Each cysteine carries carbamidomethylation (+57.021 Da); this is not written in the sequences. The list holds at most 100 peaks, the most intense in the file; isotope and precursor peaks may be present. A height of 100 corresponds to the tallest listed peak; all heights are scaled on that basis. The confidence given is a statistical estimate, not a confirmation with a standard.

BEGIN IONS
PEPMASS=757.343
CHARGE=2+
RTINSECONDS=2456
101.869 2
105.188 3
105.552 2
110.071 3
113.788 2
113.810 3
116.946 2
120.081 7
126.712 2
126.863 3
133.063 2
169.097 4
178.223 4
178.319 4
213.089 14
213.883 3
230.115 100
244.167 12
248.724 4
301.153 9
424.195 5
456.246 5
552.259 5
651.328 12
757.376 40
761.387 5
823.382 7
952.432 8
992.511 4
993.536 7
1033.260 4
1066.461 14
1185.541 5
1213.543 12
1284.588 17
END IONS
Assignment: AGHGTQVGDEGGFAPN 99%
Mods: none
Elemental formula: C63H92N20O24
Monoisotopic mass: 1512.6593 Da
Matched intensity: 66%
Bond coverage: 9 of 15
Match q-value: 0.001
Precursor neutral mass: 1512.671 Da
Cleavage: one end was not made by the enzyme
Stretches of unproven order: A1-T5, G8-D9
Identified fragments: 110.071 -> Imm-H, 120.081 -> Imm-F, 133.063 -> y1, 213.089 -> y2-NH3, 230.115 -> y2, 301.153 -> y3, 424.195 -> b5, 552.259 -> b6, 651.328 -> b7, 823.382 -> b9, 952.432 -> b10, 1066.461 -> b12, 1185.541 -> a13, 1213.543 -> b13, 1284.588 -> b14

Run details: Enzyme used for proteolysis: trypsin. Instrument: Orbitrap Fusion Lumos; fragmentation: HCD.